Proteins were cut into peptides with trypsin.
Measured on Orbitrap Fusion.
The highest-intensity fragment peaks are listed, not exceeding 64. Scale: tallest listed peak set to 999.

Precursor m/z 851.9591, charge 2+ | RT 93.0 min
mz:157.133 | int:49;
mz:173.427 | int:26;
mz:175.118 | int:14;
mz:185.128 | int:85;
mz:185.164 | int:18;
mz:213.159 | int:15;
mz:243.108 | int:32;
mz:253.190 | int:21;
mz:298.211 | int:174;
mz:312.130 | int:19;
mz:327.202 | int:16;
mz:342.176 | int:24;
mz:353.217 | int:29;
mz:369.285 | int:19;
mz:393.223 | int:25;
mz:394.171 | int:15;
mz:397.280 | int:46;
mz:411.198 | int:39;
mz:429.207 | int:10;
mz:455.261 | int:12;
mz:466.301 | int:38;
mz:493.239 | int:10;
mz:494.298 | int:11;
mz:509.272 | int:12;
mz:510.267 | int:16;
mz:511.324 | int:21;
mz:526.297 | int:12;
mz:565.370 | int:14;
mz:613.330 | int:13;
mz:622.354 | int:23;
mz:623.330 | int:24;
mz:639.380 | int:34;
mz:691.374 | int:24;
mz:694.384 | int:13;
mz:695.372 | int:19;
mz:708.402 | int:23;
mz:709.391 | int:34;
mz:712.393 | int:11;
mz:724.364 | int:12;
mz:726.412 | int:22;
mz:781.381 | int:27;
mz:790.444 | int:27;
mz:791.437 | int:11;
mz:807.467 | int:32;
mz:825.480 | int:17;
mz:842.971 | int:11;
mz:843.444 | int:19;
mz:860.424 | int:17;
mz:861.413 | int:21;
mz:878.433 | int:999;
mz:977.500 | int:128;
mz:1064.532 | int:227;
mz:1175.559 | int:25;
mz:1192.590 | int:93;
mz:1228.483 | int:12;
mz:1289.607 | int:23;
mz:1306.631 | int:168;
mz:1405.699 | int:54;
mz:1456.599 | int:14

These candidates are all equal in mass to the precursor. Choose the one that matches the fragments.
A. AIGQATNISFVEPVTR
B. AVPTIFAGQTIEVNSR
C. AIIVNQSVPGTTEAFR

C.

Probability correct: 0.99
Ion assignments: 878.43 (y8) | 1064.53 (y10) | 298.21 (b3) | 1306.63 (y12) | 977.50 (y9) | 1192.59 (y11) | 185.13 (b2) | 1405.70 (y13) | 157.13 (a2) | 397.28 (b4) | 639.38 (b6) | 709.39 (b7-NH3) | 807.47 (b8-H2O) | 243.11 (internal NQ) | 781.38 (y7) | 1175.56 (y11-NH3) | 393.22 (y3) | 342.18 (internal VNQ) | 622.35 (b6-NH3) | 708.40 (b7-H2O) | 1289.61 (y12-NH3) | 726.41 (b7) | 861.41 (y8-NH3) | 511.32 (b5) | 369.29 (a4) | 843.44 (precursor-NH3++) | 185.16 (internal IV-CO) | 825.48 (b8) | 860.42 (y8-H2O) | 327.20 (internal IVN) | 213.16 (internal IV) | 175.12 (y1) | 455.26 (internal IVNQ) | 724.36 (y6) | 494.30 (b5-NH3) | 429.21 (internal VNQS)